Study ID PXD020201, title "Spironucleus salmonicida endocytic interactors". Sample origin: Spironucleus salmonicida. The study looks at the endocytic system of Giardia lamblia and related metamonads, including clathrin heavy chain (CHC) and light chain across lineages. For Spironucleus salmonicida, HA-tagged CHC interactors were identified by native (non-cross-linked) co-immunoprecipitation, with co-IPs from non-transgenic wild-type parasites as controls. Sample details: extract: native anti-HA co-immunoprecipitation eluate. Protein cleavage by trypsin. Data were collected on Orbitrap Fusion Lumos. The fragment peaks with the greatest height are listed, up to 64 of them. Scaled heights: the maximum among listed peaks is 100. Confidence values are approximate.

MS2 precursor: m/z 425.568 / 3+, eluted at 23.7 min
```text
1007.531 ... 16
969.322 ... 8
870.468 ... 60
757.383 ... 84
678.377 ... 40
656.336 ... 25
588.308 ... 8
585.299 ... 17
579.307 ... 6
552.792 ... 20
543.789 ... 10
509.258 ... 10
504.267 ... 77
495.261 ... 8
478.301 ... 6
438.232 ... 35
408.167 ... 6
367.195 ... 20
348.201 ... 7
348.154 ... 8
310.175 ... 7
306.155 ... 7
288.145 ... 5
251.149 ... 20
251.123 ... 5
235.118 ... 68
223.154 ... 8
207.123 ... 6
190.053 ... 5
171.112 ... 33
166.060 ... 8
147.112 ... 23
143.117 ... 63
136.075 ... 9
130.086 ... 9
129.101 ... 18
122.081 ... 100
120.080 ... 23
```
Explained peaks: 757.383 y7 | 504.267 y9(2+) | 235.118 int. PH | 143.117 a2 | 870.468 y8 | 438.232 y4 | 171.112 b2 | 656.336 y6 | 147.112 y1 | 120.080 immonium F | 251.149 int. HL | 552.792 y10(2+) | 367.195 y3 | 129.101 y1-H2O | 585.299 y5 | 1007.531 y9 | 543.789 y10-H2O(2+) | 136.075 immonium Y | 130.086 y1-NH3 | 223.154 int. HL-CO | 495.261 y9-H2O(2+) | 588.308 y11(2+) | 306.155 int. APH | 348.201 int. PHL | 310.175 y2 | 207.123 int. PH-CO | 579.307 y11-H2O(2+)
Possible peptides:
1) VAPHLTAFAGYK | almost certain, 99%
Elemental formula: C61H91N15O15
Intensity explained: 78%
Cleavages seen: 11 of 11
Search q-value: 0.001
From protein: Ribosomal protein L3 (SS50377_14282, V6LM36)
Residues the ladder does not order: none